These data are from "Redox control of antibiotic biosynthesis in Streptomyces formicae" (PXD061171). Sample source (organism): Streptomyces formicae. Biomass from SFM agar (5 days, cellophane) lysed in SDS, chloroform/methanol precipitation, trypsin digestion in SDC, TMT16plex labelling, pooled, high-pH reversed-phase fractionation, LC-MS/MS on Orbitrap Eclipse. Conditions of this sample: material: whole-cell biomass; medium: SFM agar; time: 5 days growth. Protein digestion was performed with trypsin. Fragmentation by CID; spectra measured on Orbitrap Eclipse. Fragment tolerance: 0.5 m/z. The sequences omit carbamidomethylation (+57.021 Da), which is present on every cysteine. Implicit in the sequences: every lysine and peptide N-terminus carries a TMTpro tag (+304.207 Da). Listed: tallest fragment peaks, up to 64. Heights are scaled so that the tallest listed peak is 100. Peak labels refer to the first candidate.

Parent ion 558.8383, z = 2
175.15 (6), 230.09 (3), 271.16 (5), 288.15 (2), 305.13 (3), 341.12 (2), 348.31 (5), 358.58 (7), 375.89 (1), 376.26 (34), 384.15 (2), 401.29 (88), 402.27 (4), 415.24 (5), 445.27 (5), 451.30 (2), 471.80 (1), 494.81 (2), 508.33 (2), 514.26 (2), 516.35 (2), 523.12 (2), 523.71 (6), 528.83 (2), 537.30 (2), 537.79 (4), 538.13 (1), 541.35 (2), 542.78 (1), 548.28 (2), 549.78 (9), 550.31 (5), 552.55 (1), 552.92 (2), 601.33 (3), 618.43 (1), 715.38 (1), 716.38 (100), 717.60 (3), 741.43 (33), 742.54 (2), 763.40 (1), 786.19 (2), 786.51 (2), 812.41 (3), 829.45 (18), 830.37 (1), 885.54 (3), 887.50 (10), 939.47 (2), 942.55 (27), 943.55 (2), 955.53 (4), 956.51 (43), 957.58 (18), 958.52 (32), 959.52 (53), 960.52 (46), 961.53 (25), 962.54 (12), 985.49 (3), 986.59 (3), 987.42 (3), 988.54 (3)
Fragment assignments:
- 175.15: y(1) +R
- 288.15: y(2) +L
- 401.29: y(3) +I
- 516.35: y(4) +D
- 741.43: y(6) +PQ
- 376.26: b(1) +A
- 601.33: b(3) +PQ
- 716.38: b(4) +D
- 829.45: b(5) +I
- 942.55: b(6) +L
- 271.16: y(2)-NH3
- 812.41: b(5)-NH3
- 348.31: a(1)
- 445.27: a(2)
- 549.78: precursor-H2O^2+
- 402.27: y(3) M+1
- 742.54: y(6) M+1
- 830.37: b(5) M+1
- 943.55: b(6) M+1
Candidates:
* APQDILR (prob. 99%)
Chemical formula: C43[13C]7H86N12[15N]2O14
Monoisotopic mass: 1115.6623 Da